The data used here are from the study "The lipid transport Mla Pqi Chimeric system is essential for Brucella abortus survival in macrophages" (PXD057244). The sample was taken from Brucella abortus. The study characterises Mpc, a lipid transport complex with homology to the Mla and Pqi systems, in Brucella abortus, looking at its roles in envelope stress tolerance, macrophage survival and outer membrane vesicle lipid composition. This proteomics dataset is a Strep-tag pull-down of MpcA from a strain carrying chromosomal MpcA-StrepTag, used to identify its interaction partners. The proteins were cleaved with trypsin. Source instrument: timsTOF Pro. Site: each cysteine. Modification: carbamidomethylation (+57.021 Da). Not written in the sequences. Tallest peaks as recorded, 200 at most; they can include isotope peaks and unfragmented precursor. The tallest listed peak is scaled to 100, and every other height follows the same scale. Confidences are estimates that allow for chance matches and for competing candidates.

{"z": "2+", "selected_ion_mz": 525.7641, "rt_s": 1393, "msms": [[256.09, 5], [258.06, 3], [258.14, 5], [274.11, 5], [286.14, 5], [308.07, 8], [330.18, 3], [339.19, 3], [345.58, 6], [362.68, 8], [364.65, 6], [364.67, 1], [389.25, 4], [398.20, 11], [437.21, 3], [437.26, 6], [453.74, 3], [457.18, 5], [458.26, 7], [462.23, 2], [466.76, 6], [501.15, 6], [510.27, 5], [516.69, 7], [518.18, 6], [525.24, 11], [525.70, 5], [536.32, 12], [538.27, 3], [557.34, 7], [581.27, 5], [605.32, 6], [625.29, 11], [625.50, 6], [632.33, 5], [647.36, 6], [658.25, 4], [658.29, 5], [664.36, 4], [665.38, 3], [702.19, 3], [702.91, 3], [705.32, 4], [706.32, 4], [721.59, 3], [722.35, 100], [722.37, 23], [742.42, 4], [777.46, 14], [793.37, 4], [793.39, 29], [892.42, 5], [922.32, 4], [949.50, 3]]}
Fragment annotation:
258.14: b3
437.21: y3
453.74: y8++
538.27: y4
625.29: y5
705.32: y6-NH3
722.35: y6
793.39: y7
Ranked matches:
1. SGIAPSTFDR: 0.99
Modifications: none; Molecular formula: C45H71N13O16; Precursor error: -0.5 ppm; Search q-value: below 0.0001; Protein match: Hypothetical transglycosylase (BruAb2_0070, Q57A13); Position in protein: 54-63